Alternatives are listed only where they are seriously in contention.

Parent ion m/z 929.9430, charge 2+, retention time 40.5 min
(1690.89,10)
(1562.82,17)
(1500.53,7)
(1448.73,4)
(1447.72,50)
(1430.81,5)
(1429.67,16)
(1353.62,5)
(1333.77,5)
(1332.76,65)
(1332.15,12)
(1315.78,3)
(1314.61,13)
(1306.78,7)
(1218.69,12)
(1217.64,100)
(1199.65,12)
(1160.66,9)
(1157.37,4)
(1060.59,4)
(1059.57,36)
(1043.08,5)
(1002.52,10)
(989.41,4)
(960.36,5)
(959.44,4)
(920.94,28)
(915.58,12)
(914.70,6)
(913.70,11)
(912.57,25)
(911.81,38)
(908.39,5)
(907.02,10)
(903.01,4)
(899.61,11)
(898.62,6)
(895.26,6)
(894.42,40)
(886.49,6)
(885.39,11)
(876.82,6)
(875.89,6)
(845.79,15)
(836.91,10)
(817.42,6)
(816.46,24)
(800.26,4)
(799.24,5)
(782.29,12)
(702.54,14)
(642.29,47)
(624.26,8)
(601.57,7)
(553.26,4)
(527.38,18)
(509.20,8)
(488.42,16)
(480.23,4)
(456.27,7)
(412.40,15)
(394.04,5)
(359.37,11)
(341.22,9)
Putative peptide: APGADDN(+0.98)GTGSVNTLEALR (prob. 99%)
PTMs: deamidation on N7
Formula: C75H123N23O32
Monoisotopic mass: 1857.8704 Da
Error: +0.5 ppm
Share of listed intensity explained: 74%
Neutral mass: 1857.871 Da
Residues whose order the peaks leave open: G3-A4, A17-R19
Peak assignments: y12 (1217.64) | y13 (1332.76) | y14 (1447.72) | b7 (642.29) | y18++ (894.42) | y10 (1059.57) | parent-H2O++ (920.94) | y7 (816.46) | b6 (527.38) | y15 (1562.82) | y14-H2O (1429.67) | y4 (488.42) | b5 (412.40) | y6 (702.54) | y13-H2O (1314.61) | y8 (915.58) | b9-H2O or y15++ (782.29) | y12 13C (1218.69) | y12-H2O (1199.65) | y3 (359.37) | y17-H2O++ (836.91) | y9 (1002.52) | y17 (1690.89) | y11 (1160.66) | y3-H2O (341.22) | b6-H2O (509.20) | b7-H2O (624.26) | y5 (601.57) | b16 (1500.53) | y8-NH3 (898.62) | y13 13C (1333.77) | b5-H2O (394.04) | b15-H2O (1353.62) | b13 (1157.37) | y10 13C (1060.59) | y14 13C (1448.73)

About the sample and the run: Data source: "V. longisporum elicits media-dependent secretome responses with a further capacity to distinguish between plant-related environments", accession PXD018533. Sample from Verticillium longisporum. Experimental condition: strain: Vl43; material: culture supernatant (exoproteome); medium: simulated xylem medium; time: 4 days in test medium after 4 days pre-culture. Protease used: trypsin. Instrument used: LTQ Orbitrap Velos. Fragmentation used: CID. Expect fragment mass errors of up to 0.5 m/z.